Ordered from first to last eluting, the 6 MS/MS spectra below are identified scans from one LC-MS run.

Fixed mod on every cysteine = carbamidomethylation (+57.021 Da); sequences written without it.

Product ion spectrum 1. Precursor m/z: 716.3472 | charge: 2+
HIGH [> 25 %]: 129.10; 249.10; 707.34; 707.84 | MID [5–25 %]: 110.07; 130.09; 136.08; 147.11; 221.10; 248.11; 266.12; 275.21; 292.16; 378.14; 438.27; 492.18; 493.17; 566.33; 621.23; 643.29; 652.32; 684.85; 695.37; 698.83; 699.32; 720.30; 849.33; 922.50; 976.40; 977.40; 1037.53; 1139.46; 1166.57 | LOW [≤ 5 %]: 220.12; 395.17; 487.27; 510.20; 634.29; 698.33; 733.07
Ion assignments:
147.11 y1
275.21 y2
438.27 y3
566.33 y4
695.37 y5
922.50 y7
1037.53 y8
1166.57 y9
652.32 y10^2+
266.12 b2
395.17 b3
510.20 b4
643.29 b10^2+
129.10 y1-H2O
130.09 y1-NH3
248.11 b2-H2O
249.10 b2-NH3
378.14 b3-NH3
492.18 b4-H2O
493.17 b4-NH3
621.23 b5-NH3
720.30 b6-NH3
849.33 b7-NH3
976.40 b8-H2O
977.40 b8-NH3
1139.46 b9-H2O
634.29 b10-H2O^2+
707.34 precursor-H2O^2+
707.84 precursor-NH3^2+
292.16 internal YK
110.07 imm H
136.08 imm Y
Candidate: QHEDQVEQYKK, probability 0.99
Modified residues: none
Calculated monoisotopic mass: 1430.6790 Da
Precursor error: +0.6 ppm
Order taken from the database: Q5-V6

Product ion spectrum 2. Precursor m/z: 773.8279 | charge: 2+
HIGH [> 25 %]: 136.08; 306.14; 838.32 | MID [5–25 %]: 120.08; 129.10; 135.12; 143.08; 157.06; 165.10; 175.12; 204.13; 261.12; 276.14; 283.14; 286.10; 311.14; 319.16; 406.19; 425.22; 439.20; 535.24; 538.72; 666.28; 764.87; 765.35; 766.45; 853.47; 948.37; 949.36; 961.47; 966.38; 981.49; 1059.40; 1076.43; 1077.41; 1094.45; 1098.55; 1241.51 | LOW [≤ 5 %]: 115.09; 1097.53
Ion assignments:
204.13 y2
319.16 y3
406.19 y4
535.24 y5
666.28 y6
838.32 y8
966.38 y9
1094.45 y10
1241.51 y11
143.08 b2
306.14 b3
129.10 y1-H2O
948.37 y9-H2O
949.36 y9-NH3
1076.43 y10-H2O
1077.41 y10-NH3
538.72 y10-H2O^2+
115.09 a2
276.14 internal FQ
283.14 internal YF-CO
311.14 internal YF
439.20 internal YFQ
120.08 imm F
136.08 imm Y
Candidate: AAYFQQGDMESN[+0.9840]GK, probability 0.99
Modified residues: deamidation on N12
Calculated monoisotopic mass: 1545.6406 Da
Precursor error: +0.4 ppm
Order taken from the database: G7-D8, G13-K14

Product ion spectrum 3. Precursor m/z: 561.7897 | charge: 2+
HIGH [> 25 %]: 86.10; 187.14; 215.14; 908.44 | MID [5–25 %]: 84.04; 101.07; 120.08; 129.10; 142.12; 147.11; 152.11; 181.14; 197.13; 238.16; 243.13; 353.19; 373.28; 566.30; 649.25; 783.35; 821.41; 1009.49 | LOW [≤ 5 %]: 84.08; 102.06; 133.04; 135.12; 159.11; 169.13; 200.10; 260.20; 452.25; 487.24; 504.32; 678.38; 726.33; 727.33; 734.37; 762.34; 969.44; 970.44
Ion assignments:
147.11 y1
260.20 y2
373.28 y3
504.32 y4
734.37 y6
821.41 y7
908.44 y8
1009.49 y9
215.14 b2
129.10 y1-H2O
197.13 b2-H2O
187.14 a2
84.08 imm K-NH3
86.10 imm L/I
Candidate: LTSSDDMLIK, probability 0.99
Modified residues: none
Calculated monoisotopic mass: 1121.5638 Da
Precursor error: +0.9 ppm
Order taken from the database: none

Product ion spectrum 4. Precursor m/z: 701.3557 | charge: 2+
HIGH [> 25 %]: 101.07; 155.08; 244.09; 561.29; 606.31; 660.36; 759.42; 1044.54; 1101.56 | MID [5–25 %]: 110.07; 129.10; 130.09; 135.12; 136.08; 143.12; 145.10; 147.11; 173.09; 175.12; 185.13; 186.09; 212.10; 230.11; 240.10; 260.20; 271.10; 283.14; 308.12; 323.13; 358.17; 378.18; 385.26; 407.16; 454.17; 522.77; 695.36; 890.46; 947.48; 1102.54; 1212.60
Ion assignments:
147.11 y1
260.20 y2
561.29 y5
660.36 y6
759.42 y7
890.46 y8
947.48 y9
1044.54 y10
522.77 y10^2+
1101.56 y11
173.09 b2
358.17 b4
129.10 y1-H2O
130.09 y1-NH3
1212.60 y12-NH3
606.31 y12-H2O^2+
155.08 b2-H2O
283.14 b3-H2O
145.10 a2
186.09 internal QG
212.10 internal GPG
230.11 internal TQ
101.07 imm Q
Candidate: ATQGPGMVVGDELK, probability 0.99
Modified residues: none
Calculated monoisotopic mass: 1400.6970 Da
Precursor error: -0.1 ppm
Order taken from the database: A1-T2, G10-E12

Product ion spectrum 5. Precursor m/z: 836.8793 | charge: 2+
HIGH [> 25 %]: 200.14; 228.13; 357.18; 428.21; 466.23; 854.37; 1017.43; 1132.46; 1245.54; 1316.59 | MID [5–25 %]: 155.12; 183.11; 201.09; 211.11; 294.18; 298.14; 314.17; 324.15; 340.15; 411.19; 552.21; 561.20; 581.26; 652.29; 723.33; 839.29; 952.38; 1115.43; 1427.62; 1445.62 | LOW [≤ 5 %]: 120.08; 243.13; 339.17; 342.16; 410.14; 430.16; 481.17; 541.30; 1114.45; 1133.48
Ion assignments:
294.18 y2
466.23 y4
581.26 y5
652.29 y6
723.33 y7
854.37 y8
1017.43 y9
1132.46 y10
1245.54 y11
1316.59 y12
1445.62 y13
228.13 b2
357.18 b3
428.21 b4
541.30 b5
1114.45 y10-H2O
1115.43 y10-NH3
1427.62 y13-H2O
211.11 b2-NH3
339.17 b3-H2O
340.15 b3-NH3
411.19 b4-NH3
200.14 a2
201.09 internal EA
243.13 internal LE
314.17 internal LEA
410.14 internal N[+0.9840]YM
481.17 internal N[+0.9840]YMA
120.08 imm F
Candidate: NLEAIN[+0.9840]YMAADGDFK, probability 0.99
Modified residues: deamidation on N6
Calculated monoisotopic mass: 1671.7450 Da
Precursor error: -0.6 ppm
Order taken from the database: N1-L2, G12-D13, F14-K15

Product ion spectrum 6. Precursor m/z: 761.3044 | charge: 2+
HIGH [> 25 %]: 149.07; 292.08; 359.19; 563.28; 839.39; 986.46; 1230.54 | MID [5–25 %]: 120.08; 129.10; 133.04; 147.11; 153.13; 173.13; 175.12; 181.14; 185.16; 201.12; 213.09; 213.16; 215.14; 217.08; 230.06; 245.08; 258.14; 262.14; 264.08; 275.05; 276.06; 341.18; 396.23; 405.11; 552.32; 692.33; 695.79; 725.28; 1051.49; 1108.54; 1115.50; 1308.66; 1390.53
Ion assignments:
147.11 y1
262.14 y2
359.19 y3
563.28 y5
692.33 y6
839.39 y7
986.46 y8
1115.50 y9
1230.54 y10
695.79 y11^2+
292.08 b2
129.10 y1-H2O
341.18 y3-H2O
264.08 a2
213.09 internal PD
217.08 internal N[+0.9840]E-CO
245.08 internal N[+0.9840]E
276.06 internal CN[+0.9840]
405.11 internal CN[+0.9840]E
120.08 imm F
133.04 imm C(cam)
Candidate: MCN[+0.9840]EFFEGFPDK, probability 0.99
Modified residues: deamidation on N3
Calculated monoisotopic mass: 1520.5952 Da
Precursor error: -0.6 ppm
Order taken from the database: G8-F9

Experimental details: The sample derives from Homo sapiens. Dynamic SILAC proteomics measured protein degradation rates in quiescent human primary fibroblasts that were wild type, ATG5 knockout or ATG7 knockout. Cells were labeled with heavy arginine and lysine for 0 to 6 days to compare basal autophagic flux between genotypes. Recorded for this sample: strain: HCA2-hTert; material: primary fibroblasts; genotype: ATG7 knockout; treatment: heavy SILAC labeling (13C6 Arg, 13C6 Lys); time: 4 days of labeling; medium: SILAC MEM with 15% dialyzed FBS; setting: confluent quiescent culture. Ion dissociation was performed by HCD.